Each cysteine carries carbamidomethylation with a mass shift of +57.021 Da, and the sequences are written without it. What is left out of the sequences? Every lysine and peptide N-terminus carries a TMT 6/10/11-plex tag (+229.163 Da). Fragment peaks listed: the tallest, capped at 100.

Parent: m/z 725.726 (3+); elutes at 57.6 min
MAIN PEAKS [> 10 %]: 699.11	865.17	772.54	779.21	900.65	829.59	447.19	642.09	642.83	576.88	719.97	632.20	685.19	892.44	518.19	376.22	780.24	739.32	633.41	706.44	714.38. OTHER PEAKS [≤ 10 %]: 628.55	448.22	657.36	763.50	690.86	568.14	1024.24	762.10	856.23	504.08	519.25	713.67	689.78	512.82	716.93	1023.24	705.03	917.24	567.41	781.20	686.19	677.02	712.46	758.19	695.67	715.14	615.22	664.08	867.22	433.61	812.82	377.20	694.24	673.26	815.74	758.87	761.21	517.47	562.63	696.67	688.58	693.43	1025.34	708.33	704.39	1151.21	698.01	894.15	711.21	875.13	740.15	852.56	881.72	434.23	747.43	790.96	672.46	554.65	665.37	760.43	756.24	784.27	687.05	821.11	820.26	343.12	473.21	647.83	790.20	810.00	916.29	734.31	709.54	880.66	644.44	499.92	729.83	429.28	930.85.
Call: LPSHSDGTQMIFNAAK
Chance of being right: 99%
Cleavages seen: 8 of 15; Protein match: Protein unc-13 homolog A (Unc13a, Q4KUS2); Taxon: Mus musculus; Neutral mass: 2174.156 Da
Assignments: 376.22 = y1, 377.20 = y1 13C, 433.61 = b6(2+), 447.19 = y2, 448.22 = y2 13C, 518.19 = y3, 519.25 = y3 13C, 576.88 = b9(2+), 615.22 = y4-NH3, 632.20 = y4, 642.09 = b10(2+), 699.11 = b11(2+), 719.97 = precursor-H2O(3+), 772.54 = b12(2+), 779.21 = y5, 780.24 = y5 13C, 829.59 = b13(2+), 865.17 = b14(2+), 892.44 = y6, 900.65 = b15(2+)

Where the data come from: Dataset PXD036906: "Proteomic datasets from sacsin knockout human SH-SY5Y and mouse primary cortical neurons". Source species: Mus musculus. The digesting enzyme was trypsin. The peptide ions were fragmented by CID. Fragment m/z values are accurate only to about 0.5.